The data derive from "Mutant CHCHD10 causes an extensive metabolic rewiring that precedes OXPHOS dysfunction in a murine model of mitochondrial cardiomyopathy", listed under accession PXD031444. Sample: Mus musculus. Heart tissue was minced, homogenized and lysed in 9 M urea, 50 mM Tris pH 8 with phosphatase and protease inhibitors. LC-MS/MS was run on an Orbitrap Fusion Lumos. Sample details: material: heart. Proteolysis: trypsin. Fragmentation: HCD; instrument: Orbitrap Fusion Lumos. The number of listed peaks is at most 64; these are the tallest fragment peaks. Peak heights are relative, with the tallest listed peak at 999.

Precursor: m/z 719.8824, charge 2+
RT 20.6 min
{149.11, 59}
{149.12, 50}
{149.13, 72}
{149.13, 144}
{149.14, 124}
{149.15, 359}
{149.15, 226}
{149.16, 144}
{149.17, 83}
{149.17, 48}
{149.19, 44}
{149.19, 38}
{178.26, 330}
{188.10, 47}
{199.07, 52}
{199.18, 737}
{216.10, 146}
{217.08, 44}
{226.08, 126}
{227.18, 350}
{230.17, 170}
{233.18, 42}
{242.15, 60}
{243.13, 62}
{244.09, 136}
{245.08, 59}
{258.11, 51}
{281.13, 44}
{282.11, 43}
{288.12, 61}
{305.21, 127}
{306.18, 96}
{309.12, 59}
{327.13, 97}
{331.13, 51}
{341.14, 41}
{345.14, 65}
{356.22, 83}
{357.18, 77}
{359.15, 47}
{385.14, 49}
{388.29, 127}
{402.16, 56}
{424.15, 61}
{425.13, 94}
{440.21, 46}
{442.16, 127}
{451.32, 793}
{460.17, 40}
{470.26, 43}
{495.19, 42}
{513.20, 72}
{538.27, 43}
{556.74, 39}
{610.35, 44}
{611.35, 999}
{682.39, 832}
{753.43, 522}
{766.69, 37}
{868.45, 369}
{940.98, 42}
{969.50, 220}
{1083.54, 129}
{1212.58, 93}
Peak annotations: 451.32 y1 | 611.35 y2 | 682.39 y3 | 753.43 y4 | 868.45 y5 | 969.50 y6 | 1083.54 y7 | 1212.58 y8 | 227.18 b2 | 356.22 b3 | 470.26 b4 | 199.18 a2 | 188.10 int. NT-CO | 199.07 int. TD-H2O | 216.10 int. NT | 217.08 int. TD | 226.08 int. EN-H2O | 243.13 int. IE | 244.09 int. EN | 258.11 int. DAA | 288.12 int. TDA | 327.13 int. ENT-H2O | 331.13 int. NTD | 345.14 int. ENT | 357.18 int. IEN | 359.15 int. TDAA | 402.16 int. NTDA | 460.17 int. ENTD | 305.21 intact tag
Peptide matches: {"LIENTDAAC[Carbamidomethyl]K[TMTpro]": "99%"}
Mods: carbamidomethylation on C9 and a TMTpro tag on K10; Elemental formula: C54[13C]7H104N14[15N]2O21S; Calculated mass: 1437.7458 Da; Mass error: +3.1 ppm; Intensity explained: 67%; Backbone bonds with an ion: 8 of 9; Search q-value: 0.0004; Residues the ladder does not order: none